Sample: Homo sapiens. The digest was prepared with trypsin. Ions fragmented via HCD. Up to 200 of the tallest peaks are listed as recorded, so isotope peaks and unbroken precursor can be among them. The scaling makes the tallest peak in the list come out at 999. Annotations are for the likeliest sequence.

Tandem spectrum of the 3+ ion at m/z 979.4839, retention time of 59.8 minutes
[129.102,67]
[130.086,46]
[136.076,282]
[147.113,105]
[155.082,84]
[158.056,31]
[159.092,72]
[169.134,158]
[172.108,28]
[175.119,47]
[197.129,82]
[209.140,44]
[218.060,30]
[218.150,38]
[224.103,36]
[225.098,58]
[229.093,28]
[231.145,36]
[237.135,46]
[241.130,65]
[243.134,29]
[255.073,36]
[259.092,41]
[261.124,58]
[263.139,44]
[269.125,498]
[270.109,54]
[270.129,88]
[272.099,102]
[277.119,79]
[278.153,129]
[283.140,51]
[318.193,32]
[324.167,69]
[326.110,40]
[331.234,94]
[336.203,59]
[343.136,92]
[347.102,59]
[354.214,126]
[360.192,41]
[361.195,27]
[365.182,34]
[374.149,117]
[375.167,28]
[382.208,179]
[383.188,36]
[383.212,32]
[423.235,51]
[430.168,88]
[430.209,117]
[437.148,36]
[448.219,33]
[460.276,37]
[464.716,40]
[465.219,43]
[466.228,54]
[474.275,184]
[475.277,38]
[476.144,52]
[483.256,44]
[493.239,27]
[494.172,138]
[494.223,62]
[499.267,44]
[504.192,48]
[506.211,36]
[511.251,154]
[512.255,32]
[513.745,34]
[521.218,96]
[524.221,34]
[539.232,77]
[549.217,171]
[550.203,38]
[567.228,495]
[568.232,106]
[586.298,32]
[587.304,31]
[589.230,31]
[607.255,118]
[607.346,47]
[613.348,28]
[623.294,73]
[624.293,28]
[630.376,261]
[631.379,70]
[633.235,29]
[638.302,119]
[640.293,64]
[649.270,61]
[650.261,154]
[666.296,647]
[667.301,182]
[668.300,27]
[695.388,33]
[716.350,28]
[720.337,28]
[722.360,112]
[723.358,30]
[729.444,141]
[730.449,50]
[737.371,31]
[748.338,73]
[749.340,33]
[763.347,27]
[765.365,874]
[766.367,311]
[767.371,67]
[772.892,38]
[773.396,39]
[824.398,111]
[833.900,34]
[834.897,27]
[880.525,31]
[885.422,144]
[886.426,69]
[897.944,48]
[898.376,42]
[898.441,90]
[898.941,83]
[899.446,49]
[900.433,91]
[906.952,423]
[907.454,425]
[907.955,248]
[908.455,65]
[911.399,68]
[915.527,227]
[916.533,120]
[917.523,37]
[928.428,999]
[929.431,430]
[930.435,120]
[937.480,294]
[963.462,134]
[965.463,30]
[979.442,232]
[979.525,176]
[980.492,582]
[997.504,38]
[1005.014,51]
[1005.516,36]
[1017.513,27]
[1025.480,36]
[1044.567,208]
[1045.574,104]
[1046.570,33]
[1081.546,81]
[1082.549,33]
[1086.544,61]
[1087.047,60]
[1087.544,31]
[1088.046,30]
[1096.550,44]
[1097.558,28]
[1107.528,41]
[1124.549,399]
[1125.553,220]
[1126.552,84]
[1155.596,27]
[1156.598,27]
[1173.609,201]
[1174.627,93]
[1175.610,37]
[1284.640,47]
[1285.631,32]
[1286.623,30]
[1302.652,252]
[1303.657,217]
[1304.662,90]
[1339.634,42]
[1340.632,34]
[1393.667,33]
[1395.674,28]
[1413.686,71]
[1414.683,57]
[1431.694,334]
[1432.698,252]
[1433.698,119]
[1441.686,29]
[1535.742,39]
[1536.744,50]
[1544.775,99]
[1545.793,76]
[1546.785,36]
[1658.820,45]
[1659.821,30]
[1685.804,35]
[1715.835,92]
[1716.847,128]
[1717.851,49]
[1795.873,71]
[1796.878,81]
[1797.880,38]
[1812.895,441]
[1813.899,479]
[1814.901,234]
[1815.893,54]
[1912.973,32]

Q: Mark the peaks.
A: 147.113 is y1+ +K | 278.153 is y2+ +M | 474.275 is y4+ +PV | 630.376 is y5+ +R | 729.444 is y6+ +V | 915.527 is y7+ +W | 1044.567 is y8+ +E | 1173.609 is y9+ +E | 1302.652 is y10+ +E | 1431.694 is y11+ +E | 716.350 is y11++ | 1544.775 is y12+ +L | 772.892 is y12++ | 1658.820 is y13+ +N | 1715.835 is y14+ +G | 1812.895 is y15+ +P | 906.952 is y15++ | 1005.014 is y17++ +PV | 1086.544 is y18++ +Y | 158.056 is b1+ +[+43.0058]-N | 272.099 is b2+ +N | 343.136 is b3+ +A | 430.168 is b4+ +S | 567.228 is b5+ +H | 666.296 is b6+ +V | 765.365 is b7+ +V | 383.188 is b7++ | 928.428 is b8+ +Y | 464.716 is b8++ | 1025.480 is b9+ +P | 1124.549 is b10+ +V | 1395.674 is b24++ | 129.102 is y1-H2O+ | 130.086 is y1-NH3+ | 261.124 is y2-NH3+ | 360.192 is y3-NH3+ | 613.348 is y5-NH3+ | 1155.596 is y9-H2O+ | 1284.640 is y10-H2O+ | 1413.686 is y11-H2O+ | 1795.873 is y15-NH3+ | 897.944 is y15-H2O++ | 898.441 is y15-NH3++ | 255.073 is b2-NH3+ | 326.110 is b3-NH3+ | 549.217 is b5-H2O+ | 550.203 is b5-NH3+ | 649.270 is b6-NH3+ | 748.338 is b7-NH3+ | 911.399 is b8-NH3+ | 1107.528 is b10-NH3+ | 539.232 is a5+ | 638.302 is a6+ | 737.371 is a7+ | 900.433 is a8+ | 1096.550 is a10+ | 155.082 is PG internal | 169.134 is PV-CO internal | 197.129 is PV internal | 209.140 is HV-CO internal | 225.098 is SH internal | 237.135 is HV internal | 243.134 is LE internal | 259.092 is EE internal | 263.139 is VY internal | 269.125 is PGN internal | 324.167 is SHV internal | 336.203 is HVV internal | 382.208 is PGNL internal | 423.235 is SHVV internal | 499.267 is HVVY internal | 511.251 is PGNLE internal | 640.293 is PGNLEE internal | 136.076 is Imm-Y | 159.092 is Imm-W | 270.129 is PGN internal iso1 | 383.212 is PGNL internal iso1 | 465.219 is b8++ iso1 | 475.277 is y4+ iso1 | 512.255 is PGNLE internal iso1 | 568.232 is b5+ iso1 | 631.379 is y5+ iso1 | 667.301 is b6+ iso1 | 668.300 is b6+ iso2 | 730.449 is y6+ iso1 | 749.340 is b7-NH3+ iso1 | 766.367 is b7+ iso1 | 767.371 is b7+ iso2 | 773.396 is y12++ iso1 | 898.941 is y15-NH3++ iso1 | 899.446 is y15-NH3++ iso2 | 907.454 is y15++ iso1 | 907.955 is y15++ iso2 | 908.455 is y15++ iso3 | 916.533 is y7+ iso1 | 929.431 is b8+ iso1 | 930.435 is b8+ iso2 | 1005.516 is y17++ iso1 | 1045.574 is y8+ iso1 | 1046.570 is y8+ iso2 | 1087.047 is y18++ iso1 | 1087.544 is y18++ iso2 | 1088.046 is y18++ iso3 | 1097.558 is a10+ iso1 | 1125.553 is b10+ iso1 | 1126.552 is b10+ iso2 | 1156.598 is y9-H2O+ iso1 | 1303.657 is y10+ iso1 | 1304.662 is y10+ iso2 | 1414.683 is y11-H2O+ iso1 | 1432.698 is y11+ iso1 | 1433.698 is y11+ iso2 | 1659.821 is y13+ iso1 | 1716.847 is y14+ iso1 | 1717.851 is y14+ iso2 | 1796.878 is y15-NH3+ iso1 | 1797.880 is y15-NH3+ iso2 | 1813.899 is y15+ iso1 | 1814.901 is y15+ iso2 | 1815.893 is y15+ iso3

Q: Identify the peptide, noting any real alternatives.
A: [+43.0058]-NNASHVVYPVPGNLEEEEWVRPVMK
Certainty: secure, 99%

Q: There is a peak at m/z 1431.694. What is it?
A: m/z: 1431.694 | Ion: y11+ | Description: the last 11 residues (EEEEWVRPVMK), charge 1+

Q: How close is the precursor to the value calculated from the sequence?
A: +0.4 ppm, based on a calculated m/z of 979.4835.

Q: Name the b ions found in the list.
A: b1, b2, b3, b4, b5, b6, b7, b8, b9, b10 and b24.